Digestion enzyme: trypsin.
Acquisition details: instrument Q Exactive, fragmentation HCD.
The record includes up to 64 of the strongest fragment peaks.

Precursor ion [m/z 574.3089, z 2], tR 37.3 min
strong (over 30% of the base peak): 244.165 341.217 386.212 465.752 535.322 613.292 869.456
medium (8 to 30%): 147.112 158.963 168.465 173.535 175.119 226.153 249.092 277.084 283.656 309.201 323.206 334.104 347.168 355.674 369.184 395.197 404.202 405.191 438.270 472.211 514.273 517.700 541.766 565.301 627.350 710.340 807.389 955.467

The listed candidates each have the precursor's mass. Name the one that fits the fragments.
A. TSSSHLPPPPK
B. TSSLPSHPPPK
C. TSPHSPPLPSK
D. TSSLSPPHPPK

A: TSSSHLPPPPK. Matched ions (b and y): 10 for A, 8 for B, 1 for C and 5 for D.

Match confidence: confident, 98%
Matched peaks:
147.112  y1
226.153  y2-H2O
244.165  y2
323.206  y3-H2O
341.217  y3
355.674  b7^2
395.197  b8-H2O^2
404.202  b8^2
438.270  y4
535.322  y5
565.301  p-H2O^2
613.292  b6
710.340  b7
807.389  b8